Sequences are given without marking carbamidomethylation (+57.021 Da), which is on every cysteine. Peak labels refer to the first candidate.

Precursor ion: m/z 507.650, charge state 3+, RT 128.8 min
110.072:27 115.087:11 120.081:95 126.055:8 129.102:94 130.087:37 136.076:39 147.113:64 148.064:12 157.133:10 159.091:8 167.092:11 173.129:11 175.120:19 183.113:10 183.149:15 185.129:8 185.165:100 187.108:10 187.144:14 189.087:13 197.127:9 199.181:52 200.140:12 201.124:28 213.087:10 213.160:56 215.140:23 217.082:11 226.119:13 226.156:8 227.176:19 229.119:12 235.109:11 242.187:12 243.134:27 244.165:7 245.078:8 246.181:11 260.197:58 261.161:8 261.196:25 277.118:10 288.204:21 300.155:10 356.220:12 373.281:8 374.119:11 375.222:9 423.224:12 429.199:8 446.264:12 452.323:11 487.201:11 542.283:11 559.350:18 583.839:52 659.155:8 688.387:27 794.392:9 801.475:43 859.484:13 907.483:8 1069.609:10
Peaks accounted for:
129.102: y1-H2O
130.087: y1-NH3
147.113: y1
187.144: y3 2+
199.181: a2
227.176: b2
242.187: y2-H2O
260.197: y2
356.220: internal EII
373.281: y3
374.119: internal DEE
423.224: internal PPID
452.323: b4
487.201: internal IDEE
583.839: y10 2+
859.484: y7
1069.609: y9
Assignment: LLKPPIDEEIILK (prob. 0.99)
Modifications: none
Source protein: Galactoside 2-alpha-L-fucosyltransferase (fut-2, P91200)
Taxon: Caenorhabditis elegans
Observed mass: 1519.928 Da

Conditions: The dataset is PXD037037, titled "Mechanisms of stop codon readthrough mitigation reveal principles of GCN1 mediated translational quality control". Species listed for the study: Caenorhabditis elegans and Homo sapiens. Proteins were proteolysed with trypsin. Instrument: Q Exactive HF (fragmentation by HCD).